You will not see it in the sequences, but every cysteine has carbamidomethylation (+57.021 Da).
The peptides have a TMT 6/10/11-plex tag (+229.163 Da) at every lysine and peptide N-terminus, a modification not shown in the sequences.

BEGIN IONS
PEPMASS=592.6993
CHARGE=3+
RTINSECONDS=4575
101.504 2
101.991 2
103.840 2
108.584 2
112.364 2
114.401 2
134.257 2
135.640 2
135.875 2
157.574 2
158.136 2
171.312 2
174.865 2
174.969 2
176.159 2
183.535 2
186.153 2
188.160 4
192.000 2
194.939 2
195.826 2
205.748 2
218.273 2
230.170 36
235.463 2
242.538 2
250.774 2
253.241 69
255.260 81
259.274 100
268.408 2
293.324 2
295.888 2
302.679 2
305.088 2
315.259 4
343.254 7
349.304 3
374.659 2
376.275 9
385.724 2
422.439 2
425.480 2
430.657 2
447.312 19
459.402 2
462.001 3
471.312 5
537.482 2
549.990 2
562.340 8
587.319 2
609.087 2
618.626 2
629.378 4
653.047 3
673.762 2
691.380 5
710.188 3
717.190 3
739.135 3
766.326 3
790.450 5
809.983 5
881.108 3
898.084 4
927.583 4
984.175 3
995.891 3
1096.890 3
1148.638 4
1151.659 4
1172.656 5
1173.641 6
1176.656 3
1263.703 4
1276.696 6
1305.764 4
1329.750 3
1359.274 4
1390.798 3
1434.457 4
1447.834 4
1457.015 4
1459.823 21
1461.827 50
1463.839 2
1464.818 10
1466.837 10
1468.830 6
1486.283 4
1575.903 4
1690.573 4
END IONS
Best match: LQGTKVEDAK
Certainty: high, 90%
Mods: only the fixed ones
Molecular formula: C70[13C]12H141N16[15N]3O23
Calculated mass: 1775.0761 Da
Share of listed intensity explained: 16%
Bonds covered: 8 of 9
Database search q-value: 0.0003
Protein: Succinate--CoA ligase [ADP-forming] subunit beta, mitochondrial (MGAL_10B061959, A0A8B6DSZ3)
Peak labels:
376.28	y1
447.31	y2
562.34	y3
691.38	y4
790.45	y5
1305.76	y8
343.25	b1
471.31	b2
629.38	b4
315.26	a1
230.17	intact tag

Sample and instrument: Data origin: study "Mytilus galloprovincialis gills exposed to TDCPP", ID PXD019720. Taxon: Mytilus galloprovincialis. Digestion was done with trypsin. What were the spectra measured on? LTQ Orbitrap Elite.